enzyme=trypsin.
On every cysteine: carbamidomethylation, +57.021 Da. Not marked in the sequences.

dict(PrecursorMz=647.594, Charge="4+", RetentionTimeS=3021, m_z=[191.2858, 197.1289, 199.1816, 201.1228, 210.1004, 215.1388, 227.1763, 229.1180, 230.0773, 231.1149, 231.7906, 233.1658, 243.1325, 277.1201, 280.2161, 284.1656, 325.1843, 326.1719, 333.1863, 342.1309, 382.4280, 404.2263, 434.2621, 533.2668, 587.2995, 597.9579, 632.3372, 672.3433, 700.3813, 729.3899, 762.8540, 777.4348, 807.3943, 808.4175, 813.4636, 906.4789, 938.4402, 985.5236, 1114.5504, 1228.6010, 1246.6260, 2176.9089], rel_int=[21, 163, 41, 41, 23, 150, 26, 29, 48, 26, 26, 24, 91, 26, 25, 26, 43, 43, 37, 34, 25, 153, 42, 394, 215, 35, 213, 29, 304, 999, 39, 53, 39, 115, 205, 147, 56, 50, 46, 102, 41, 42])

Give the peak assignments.
333.19 → y3
404.23 → y4
533.27 → y5
632.34 → y6
729.39 → y7
587.30 → b5
700.38 → b6
813.46 → b7
985.52 → b9
1114.55 → b10
1228.60 → b11
197.13 → int PV
199.18 → int LL-CO
201.12 → int LD-CO
215.14 → int IE-CO
227.18 → int LL
229.12 → int LD
243.13 → int IE
277.12 → int EF
326.17 → int PVE

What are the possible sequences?
RMALDLLGDENKIEFIPVEASAR
Conf.: high

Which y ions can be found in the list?
y3, y4, y5, y6 and y7.

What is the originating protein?
Amino acid binding protein (cjaA, Q9RNF9, Helicobacter pylori), residues 84 to 106 (other genes whose proteins hold it: 36).

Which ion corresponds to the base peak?
m/z: 729.3899 | Ion: y7 | Description: the last 7 residues (PVEASAR), charge 1+

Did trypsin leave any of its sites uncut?
Count: 2. Location: after R1 and K12.